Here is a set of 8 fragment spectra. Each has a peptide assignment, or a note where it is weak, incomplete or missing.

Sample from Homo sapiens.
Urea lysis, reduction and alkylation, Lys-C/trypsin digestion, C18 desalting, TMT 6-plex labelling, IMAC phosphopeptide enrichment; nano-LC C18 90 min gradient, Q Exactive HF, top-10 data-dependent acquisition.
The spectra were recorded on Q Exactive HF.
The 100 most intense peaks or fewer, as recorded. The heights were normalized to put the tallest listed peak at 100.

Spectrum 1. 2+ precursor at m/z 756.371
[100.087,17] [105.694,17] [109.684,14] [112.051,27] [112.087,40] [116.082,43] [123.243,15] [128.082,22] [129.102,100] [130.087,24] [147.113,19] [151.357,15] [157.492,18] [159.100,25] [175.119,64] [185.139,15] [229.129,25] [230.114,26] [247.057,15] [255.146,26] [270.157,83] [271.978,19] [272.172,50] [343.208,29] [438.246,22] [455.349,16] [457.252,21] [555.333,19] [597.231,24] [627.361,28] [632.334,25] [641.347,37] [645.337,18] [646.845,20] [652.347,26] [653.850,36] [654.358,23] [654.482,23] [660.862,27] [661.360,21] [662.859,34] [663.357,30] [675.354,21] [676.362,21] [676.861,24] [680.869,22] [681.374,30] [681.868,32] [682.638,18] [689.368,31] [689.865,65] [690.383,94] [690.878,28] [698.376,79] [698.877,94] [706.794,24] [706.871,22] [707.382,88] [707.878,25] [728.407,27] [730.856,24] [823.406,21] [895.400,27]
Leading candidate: unassigned

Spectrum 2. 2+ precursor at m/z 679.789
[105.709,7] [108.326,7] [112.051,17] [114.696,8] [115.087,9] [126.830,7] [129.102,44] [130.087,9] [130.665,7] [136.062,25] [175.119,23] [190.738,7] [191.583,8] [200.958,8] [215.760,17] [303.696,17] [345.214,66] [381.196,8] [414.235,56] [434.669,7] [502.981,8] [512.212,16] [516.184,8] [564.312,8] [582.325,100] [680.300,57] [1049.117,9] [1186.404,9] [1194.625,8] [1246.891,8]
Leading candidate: no reliable match

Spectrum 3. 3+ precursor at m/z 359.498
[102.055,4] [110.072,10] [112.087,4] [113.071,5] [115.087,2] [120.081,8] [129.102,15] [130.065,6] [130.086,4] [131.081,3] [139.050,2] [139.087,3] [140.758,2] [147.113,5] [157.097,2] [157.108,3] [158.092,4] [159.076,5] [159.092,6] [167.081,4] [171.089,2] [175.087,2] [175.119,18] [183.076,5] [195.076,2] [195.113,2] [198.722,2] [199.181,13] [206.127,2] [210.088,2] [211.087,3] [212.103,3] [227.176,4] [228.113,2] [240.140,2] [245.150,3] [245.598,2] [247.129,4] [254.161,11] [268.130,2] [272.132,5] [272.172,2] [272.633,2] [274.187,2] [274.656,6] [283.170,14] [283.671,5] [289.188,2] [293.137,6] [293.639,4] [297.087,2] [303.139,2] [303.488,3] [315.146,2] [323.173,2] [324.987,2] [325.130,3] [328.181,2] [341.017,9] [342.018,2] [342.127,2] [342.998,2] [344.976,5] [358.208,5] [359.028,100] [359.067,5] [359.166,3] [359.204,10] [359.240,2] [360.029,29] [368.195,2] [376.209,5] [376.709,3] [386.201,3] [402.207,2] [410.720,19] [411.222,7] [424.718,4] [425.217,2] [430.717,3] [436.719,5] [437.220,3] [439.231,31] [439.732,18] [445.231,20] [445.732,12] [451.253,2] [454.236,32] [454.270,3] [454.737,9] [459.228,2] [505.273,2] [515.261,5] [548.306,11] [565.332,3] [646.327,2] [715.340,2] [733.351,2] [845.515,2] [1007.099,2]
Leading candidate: ASS[Phospho]WPHRR (very high)
Explained intensity: 27%; Protein match: Rho guanine nucleotide exchange factor 5 (ARHGEF5, Q12774)
Interpreted peaks: 110.07 (immonium H); 112.09 (immonium R-NH3); 131.08 (a2); 157.11 (y1-H2O); 158.09 (y1-NH3); 159.08 (b2); 159.09 (immonium W); 175.12 (y1); 274.66 (y4-NH3²⁺); 283.17 (y4²⁺); 283.67 (y4²⁺ M+1); 376.21 (y5²⁺); 376.71 (y5²⁺ M+1); 410.72 (y6-H3PO4²⁺); 411.22 (y6-H3PO4²⁺ M+1); 451.25 (y3-NH3); 454.24 (y7-H3PO4²⁺); 454.74 (y7-H3PO4²⁺ M+1); 548.31 (y4-NH3); 565.33 (y4)

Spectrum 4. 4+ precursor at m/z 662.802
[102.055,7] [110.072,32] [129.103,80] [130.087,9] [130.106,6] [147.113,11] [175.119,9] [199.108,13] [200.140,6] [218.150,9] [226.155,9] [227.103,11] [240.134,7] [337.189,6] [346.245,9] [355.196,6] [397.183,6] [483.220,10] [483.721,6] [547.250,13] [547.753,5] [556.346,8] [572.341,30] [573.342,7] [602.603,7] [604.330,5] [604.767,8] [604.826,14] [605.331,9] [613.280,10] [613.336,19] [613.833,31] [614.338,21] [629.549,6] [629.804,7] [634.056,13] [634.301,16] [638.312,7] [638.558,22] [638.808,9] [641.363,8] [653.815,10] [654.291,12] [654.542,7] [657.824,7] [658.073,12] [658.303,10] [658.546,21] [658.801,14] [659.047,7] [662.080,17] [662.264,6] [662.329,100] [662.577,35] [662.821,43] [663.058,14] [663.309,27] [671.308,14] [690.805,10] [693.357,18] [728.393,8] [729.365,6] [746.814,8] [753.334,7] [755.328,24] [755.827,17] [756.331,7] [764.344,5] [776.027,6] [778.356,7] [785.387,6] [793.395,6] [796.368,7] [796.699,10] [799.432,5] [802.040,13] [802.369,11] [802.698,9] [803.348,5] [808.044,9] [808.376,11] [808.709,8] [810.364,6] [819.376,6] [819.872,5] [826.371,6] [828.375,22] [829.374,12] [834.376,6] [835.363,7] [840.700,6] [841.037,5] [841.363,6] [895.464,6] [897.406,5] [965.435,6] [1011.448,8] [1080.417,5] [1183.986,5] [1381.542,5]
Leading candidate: KPEEEGSAHQDTAEKNASS[Phospho]PEKAK (high); else KPEEEGSAHQDTAEKNAS[Phospho]SPEKAK (very low)
Explained intensity: 43%; Protein match: Targeting protein for Xklp2 (TPX2, Q9ULW0)
Interpreted peaks, taking the likeliest candidate: 102.06 (immonium E); 110.07 (immonium H); 129.10 (y1-H2O); 130.09 (y1-NH3); 130.11 (y1-H2O M+1); 147.11 (y1); 200.14 (y2-H2O); 218.15 (y2); 226.16 (b2); 337.19 (b3-H2O); 346.25 (y3); 355.20 (b3); 483.22 (b9²⁺); 483.72 (b9²⁺ M+1); 547.25 (b10²⁺); 547.75 (b10²⁺ M+1); 572.34 (y5); 573.34 (y5 M+1); 604.77 (b11²⁺); 613.28 (b5); 638.31 (precursor-H3PO4⁴⁺); 641.36 (y6-H3PO4); 658.30 (precursor-H2O⁴⁺); 658.55 (precursor-NH3⁴⁺); 658.80 (precursor-NH3⁴⁺ M+1); 659.05 (precursor-NH3⁴⁺ M+2); 690.81 (b13²⁺); 728.39 (y7-H3PO4); 729.37 (y14-H3PO4²⁺); 746.81 (b14-NH3²⁺); 755.33 (b14²⁺); 755.83 (b14²⁺ M+1); 756.33 (b14²⁺ M+2); 778.36 (y14²⁺); 793.40 (y15-H3PO4²⁺); 799.43 (y8-H3PO4); 810.36 (b8-H2O); 819.38 (b15²⁺); 819.87 (b15²⁺ M+1); 826.37 (y7); 828.38 (b8); 829.37 (b8 M+1); 840.70 (y23³⁺); 841.04 (y23³⁺ M+1); 841.36 (y23³⁺ M+2); 897.41 (y8); 965.44 (b9); 1011.45 (y9)

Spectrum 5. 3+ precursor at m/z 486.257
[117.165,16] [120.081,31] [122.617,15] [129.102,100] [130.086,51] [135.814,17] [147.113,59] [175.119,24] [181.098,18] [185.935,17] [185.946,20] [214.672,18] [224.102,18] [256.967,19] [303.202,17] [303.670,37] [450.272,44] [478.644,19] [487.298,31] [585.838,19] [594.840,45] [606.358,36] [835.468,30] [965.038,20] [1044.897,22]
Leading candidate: T[Phospho]PSKKQTGVFGVK (high)
Explained intensity: 52%; Protein match: Active breakpoint cluster region-related protein (ABR, Q12979)
Interpreted peaks: 120.08 (immonium F); 129.10 (y1-H2O); 130.09 (y1-NH3); 147.11 (y1); 181.10 (b2-H3PO4); 303.20 (y3); 450.27 (y4); 606.36 (y6); 835.47 (y8)

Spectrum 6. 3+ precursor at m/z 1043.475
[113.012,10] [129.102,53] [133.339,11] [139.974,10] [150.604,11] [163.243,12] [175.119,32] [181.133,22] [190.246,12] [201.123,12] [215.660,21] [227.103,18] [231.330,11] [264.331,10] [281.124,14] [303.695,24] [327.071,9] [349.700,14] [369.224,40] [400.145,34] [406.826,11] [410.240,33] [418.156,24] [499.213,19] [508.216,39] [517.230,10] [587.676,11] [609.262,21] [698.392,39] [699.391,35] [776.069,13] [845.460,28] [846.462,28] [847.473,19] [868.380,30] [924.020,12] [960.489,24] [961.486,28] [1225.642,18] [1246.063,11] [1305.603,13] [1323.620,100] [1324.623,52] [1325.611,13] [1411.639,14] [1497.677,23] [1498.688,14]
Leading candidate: none found

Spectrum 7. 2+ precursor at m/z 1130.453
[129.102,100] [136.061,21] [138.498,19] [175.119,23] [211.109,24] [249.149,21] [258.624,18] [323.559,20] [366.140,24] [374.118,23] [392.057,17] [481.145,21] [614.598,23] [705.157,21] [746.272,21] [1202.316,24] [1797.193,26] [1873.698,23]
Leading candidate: no reliable match

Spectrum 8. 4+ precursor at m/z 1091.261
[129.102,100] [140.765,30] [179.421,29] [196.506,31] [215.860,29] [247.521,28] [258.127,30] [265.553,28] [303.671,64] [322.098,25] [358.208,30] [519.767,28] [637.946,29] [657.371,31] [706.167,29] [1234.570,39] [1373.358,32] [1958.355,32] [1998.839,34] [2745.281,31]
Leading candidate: no reliable match